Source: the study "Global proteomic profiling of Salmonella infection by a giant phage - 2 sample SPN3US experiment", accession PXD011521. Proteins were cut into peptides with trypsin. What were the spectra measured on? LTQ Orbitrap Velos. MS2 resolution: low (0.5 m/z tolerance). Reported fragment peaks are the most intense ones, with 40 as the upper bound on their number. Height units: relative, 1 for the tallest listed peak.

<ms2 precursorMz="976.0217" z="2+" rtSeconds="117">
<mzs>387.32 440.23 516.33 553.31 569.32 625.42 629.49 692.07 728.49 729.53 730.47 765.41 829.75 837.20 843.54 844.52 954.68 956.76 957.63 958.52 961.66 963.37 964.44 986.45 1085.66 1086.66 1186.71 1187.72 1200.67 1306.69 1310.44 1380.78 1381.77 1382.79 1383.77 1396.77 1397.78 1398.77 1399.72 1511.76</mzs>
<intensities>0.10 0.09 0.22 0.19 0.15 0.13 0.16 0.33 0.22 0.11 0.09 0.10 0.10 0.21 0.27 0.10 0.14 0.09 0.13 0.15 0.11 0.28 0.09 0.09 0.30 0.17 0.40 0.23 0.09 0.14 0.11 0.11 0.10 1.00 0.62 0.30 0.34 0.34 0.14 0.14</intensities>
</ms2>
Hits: unassigned